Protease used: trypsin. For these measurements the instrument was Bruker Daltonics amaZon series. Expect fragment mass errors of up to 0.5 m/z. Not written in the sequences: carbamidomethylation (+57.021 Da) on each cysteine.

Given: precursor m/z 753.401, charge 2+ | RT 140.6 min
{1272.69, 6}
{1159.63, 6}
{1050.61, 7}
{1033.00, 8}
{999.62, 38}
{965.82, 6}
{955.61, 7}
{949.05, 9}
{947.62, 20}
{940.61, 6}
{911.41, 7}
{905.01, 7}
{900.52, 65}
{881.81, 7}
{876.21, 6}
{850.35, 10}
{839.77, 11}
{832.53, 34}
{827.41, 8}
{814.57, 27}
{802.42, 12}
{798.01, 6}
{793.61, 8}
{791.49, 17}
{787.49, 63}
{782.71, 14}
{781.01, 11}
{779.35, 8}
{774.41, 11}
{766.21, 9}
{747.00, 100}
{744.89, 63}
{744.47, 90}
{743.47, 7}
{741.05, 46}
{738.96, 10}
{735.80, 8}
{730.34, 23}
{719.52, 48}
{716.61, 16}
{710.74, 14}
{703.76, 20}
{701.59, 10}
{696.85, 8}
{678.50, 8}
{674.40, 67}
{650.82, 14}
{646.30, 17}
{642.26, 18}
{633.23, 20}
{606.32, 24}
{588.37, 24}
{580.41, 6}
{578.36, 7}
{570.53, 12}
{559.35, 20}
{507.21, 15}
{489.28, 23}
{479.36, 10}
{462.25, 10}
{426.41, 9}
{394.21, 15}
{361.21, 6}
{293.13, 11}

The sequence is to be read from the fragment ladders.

The neutral mass of the precursor (m/z 753.401, 2+) is 1504.787 Da.

y ladder, read from the C-terminal end, beginning with water plus a proton (19.018):
y 462.25: +443.23 = residues left unassigned
y 559.35: +97.10 = P
y 674.40: +115.05 = D
y 787.49: +113.09 = L/I
y 900.52: +113.03 = L/I
y 999.62: +99.10 = V
What remains between the final y ion and the whole peptide (MH+)? 506.17 = residues left unassigned

b-ion series, N-terminus onward, starting at 1.007 (a proton):
b2 293.13: +292.12 = maybe E + Y; order not shown
b3 394.21: +101.08 = T
b4 507.21: +113.00 = L/I
b5 606.32: +99.11 = V
b6 719.52: +113.20 = L/I
b7 832.53: +113.01 = L/I
b8 947.62: +115.09 = D
b10 1159.63: +212.01 = maybe D + P, or L/I + V; order not shown
b11 1272.69: +113.06 = L/I
From the last b ion to the whole peptide (MH+, less water): 215.09 = maybe K/Q + S, or N + T; order not shown

The complement of y 462.25 lies 115.08 from b 1159.63: D

The steps fix [292.12]TLVLLDPDL[215.09], where a mass stands for residues that they leave open. L = Leu or Ile.

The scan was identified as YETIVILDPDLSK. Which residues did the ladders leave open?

292.12: YE, 292.106 by calculation
215.09: SK, 215.127 by calculation
Peptide mass: 1504.802 Da (calculated).

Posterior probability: 95%
Ion assignments: 293.13 = b2, 394.21 = b3, 462.25 = y4, 479.36 = a4, 489.28 = b4-H2O, 507.21 = b4, 559.35 = y5, 578.36 = a5, 588.37 = b5-H2O, 606.32 = b5, 674.40 = y6, 719.52 = b6, 744.47 = precursor-H2O++, 787.49 = y7, 814.57 = b7-H2O, 832.53 = b7, 900.52 = y8, 947.62 = b8, 999.62 = y9, 1159.63 = b10, 1272.69 = b11